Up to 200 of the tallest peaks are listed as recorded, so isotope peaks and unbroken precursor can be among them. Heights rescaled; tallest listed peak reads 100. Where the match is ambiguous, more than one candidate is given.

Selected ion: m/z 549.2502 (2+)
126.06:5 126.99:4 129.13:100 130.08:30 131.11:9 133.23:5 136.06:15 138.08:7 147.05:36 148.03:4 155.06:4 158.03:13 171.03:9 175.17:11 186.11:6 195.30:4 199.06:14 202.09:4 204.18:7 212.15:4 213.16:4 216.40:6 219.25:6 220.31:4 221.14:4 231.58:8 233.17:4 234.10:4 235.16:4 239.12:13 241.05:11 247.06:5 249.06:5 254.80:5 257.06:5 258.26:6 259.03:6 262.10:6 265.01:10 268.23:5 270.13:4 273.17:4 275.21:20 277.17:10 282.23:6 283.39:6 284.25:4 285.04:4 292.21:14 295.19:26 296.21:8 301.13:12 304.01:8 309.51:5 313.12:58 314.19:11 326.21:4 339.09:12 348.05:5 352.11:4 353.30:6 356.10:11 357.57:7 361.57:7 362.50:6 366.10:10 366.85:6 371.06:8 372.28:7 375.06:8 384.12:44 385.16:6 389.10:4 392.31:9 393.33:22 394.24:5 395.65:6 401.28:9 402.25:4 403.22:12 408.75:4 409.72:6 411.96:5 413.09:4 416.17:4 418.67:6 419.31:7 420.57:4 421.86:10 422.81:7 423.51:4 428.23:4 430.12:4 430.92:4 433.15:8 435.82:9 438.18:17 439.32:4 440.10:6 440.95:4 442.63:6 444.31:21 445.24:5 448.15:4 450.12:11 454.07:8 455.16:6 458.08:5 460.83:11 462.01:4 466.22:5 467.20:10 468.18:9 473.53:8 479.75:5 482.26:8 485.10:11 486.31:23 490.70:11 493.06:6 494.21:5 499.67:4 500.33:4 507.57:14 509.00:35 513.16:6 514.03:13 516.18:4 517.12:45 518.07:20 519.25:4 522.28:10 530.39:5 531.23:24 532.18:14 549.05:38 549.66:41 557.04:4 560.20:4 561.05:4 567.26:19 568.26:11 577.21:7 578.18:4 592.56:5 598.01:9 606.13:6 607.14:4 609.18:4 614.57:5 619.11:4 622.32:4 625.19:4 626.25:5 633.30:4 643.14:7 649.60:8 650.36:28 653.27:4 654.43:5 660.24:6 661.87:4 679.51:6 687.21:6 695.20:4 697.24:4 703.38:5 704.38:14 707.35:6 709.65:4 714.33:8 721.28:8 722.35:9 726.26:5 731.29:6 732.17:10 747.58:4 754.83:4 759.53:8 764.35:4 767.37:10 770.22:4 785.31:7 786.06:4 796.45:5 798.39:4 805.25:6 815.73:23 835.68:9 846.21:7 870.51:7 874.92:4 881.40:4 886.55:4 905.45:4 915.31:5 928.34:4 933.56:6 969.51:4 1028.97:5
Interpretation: (pyro)-QSNAM(ox)EYKK (confidence 0.99)
Formula: C46H72N12O17S
Mass error: -0.1 ppm
Intensity explained: 26%
Backbone bonds with an ion: 7 of 8
From protein: Calnexin (Canx, P35564)
Protein positions: 509-517
Organism: Mus musculus
Precursor neutral mass: 1096.486 Da
Explained peaks: {"129.13": "y1-H2O", "136.06": "Imm-Y", "147.05": "y1", "171.03": "a2", "199.06": "b2", "275.21": "y2", "295.19": "b3-H2O", "313.12": "b3", "366.10": "b4-H2O", "384.12": "b4", "385.16": "b4 13C", "393.33": "y6++", "438.18": "y3", "439.32": "y3 13C", "513.16": "b5-H2O", "531.23": "b5", "567.26": "y4", "643.14": "b6-NH3", "660.24": "b6", "714.33": "y5", "767.37": "y6-H2O", "805.25": "b7-H2O", "881.40": "y7-H2O"}

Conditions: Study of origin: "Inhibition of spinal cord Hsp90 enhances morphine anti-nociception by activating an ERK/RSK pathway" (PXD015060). Origin (species): Mus musculus. Recorded for this sample: material: spinal cord lysate; extract: SDS-PAGE gel slice, in-gel trypsin digest. Data acquired on Orbitrap Fusion Lumos. The fragment scans are low resolution (about ±0.5 m/z).